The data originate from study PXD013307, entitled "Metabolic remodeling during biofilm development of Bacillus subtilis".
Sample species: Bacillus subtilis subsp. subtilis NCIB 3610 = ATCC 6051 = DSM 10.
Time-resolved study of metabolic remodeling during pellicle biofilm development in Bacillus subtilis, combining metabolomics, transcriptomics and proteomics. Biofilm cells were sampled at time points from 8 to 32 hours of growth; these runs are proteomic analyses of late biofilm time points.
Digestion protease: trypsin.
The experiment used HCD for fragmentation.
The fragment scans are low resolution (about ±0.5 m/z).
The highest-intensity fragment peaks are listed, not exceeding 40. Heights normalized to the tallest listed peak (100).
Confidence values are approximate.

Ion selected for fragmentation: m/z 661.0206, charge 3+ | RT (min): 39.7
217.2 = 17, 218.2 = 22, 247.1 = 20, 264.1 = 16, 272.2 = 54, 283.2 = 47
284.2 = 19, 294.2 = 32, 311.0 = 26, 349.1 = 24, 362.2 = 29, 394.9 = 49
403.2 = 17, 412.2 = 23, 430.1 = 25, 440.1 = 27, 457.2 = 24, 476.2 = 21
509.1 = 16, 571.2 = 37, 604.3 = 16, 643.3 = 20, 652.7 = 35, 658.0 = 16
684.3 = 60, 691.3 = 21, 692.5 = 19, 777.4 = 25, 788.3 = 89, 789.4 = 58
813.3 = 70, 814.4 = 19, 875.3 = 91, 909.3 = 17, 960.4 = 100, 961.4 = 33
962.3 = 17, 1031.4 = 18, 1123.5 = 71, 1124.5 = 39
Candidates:
1. ISKITYAMIGDPSQTISR (high, 90%)
Intensity explained: 36%; Cleavages seen: 7 of 17; Taxon: Bacillus subtilis; Residues the ladder does not order: I1-T5, Y6-A7, M8-I9, G10-D11, T15-R18
Matched peaks:
b5 2+ 272.2
b3-H2O 311.0
y7 2+ 394.9
y4 476.2
y5 604.3
y6 691.3
b7 777.4
y7 788.3
y7 M+1 789.4
y9 960.4
y9 M+1 961.4